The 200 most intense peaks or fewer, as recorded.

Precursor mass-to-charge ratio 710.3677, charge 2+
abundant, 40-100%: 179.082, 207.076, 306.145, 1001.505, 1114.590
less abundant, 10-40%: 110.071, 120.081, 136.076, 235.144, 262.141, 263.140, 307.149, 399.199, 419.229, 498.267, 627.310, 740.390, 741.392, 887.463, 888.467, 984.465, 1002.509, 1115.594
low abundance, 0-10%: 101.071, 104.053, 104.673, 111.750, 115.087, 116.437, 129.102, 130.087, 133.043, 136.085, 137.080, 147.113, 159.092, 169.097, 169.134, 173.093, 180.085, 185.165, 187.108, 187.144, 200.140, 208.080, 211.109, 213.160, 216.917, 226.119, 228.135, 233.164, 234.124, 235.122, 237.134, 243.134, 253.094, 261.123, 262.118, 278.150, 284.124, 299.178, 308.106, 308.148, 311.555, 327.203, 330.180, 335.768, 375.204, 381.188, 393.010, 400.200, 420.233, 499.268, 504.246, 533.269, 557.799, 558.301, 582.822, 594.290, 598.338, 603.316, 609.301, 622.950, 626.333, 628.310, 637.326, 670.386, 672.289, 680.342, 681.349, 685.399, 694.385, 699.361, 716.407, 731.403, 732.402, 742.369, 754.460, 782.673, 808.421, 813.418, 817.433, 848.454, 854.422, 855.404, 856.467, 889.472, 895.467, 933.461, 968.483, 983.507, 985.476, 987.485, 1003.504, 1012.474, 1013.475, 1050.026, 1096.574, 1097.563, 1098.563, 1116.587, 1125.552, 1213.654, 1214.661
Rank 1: (carb)-YVLNFLEVHDK (confidence 99%)
Chemical formula: C66H98N16O19 | Precursor mass error: +1.0 ppm | Matched intensity: 83% | From protein: Schlafen family member 5 (SLFN5, Q08AF3) | Location: 276-286 | Organism: Homo sapiens | Observed mass: 1418.721 Da | Order not fixed by the main ion series: none
Peaks accounted for: 110.071 imm H | 120.081 imm F | 129.102 y1-H2O | 130.087 y1-NH3 | 136.076 imm Y | 137.080 imm Y 13C | 147.113 y1 | 179.082 a1 | 180.085 a1 13C | 185.165 int(VL-CO) | 200.140 int(LN-CO) | 207.076 b1 | 208.080 b1 13C | 213.160 int(VL) | 228.135 int(LN) | 234.124 int(NF-CO) | 237.134 int(VH) | 243.134 int(LE) | 253.094 int(HD) | 262.118 int(NF) | 262.141 y2 | 278.150 a2 | 306.145 b2 | 307.149 b2 13C | 327.203 int(VLN) | 375.204 int(LNF) | 381.188 y3-H2O | 399.199 y3 | 400.200 y3 13C | 419.229 b3 | 420.233 b3 13C | 498.267 y4 | 499.268 y4 13C | 504.246 int(NFLE) | 533.269 b4 | 557.799 y9^2+ | 558.301 y9^2+ 13C | 609.301 y5-H2O | 627.310 y5 | 628.310 y5 13C | 680.342 b5 | 681.349 b5 13C | 740.390 y6 | 741.392 y6 13C | 887.463 y7 | 888.467 y7 13C | 889.472 y7 13C2 | 1001.505 y8 | 1002.509 y8 13C | 1003.504 y8 13C2 | 1096.574 y9-H2O | 1097.563 y9-NH3 | 1098.563 y9-NH3 13C | 1114.590 y9 | 1115.594 y9 13C | 1213.654 y10 | 1214.661 y10 13C

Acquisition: The sample originates from Homo sapiens. Recorded for this sample: strain: U2OS; treatment: hydroxyurea; time: 24 h; extract: His10-SUMO-2 conjugate purification (denaturing). Protease: trypsin. For these spectra the fragmentation method was HCD.